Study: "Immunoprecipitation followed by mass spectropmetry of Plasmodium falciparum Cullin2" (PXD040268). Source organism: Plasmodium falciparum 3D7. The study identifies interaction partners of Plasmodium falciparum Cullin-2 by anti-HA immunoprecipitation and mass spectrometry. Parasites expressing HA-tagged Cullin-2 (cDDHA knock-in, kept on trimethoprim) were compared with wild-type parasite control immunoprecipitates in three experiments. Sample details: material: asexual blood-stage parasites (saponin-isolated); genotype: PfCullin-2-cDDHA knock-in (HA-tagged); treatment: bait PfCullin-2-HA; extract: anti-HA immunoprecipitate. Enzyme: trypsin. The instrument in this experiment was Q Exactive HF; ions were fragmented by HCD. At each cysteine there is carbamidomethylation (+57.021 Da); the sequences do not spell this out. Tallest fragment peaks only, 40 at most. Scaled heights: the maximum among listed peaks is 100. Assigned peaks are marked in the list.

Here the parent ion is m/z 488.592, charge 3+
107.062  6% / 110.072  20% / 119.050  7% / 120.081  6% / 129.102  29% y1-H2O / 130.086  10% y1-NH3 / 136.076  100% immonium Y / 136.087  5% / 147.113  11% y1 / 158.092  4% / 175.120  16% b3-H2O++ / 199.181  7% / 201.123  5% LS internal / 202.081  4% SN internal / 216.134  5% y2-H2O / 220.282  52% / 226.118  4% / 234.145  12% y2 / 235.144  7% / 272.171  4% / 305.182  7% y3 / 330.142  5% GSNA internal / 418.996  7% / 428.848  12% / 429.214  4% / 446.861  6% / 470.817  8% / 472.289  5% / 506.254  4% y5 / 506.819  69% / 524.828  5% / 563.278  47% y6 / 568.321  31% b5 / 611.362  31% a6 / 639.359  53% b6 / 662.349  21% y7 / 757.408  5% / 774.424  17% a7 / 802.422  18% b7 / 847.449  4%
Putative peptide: RPLSNAYVGSNASK (high)
Modified residues: none
Chemical formula: C62H102N20O21
Monoisotopic mass: 1462.7528 Da
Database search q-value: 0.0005
Protein match: Ubiquitin-like protein, putative (PF3D7_0922100, Q8I2T2)
Position in protein: 1449-1462
Protein's organism: Plasmodium falciparum
Neutral mass: 1462.754 Da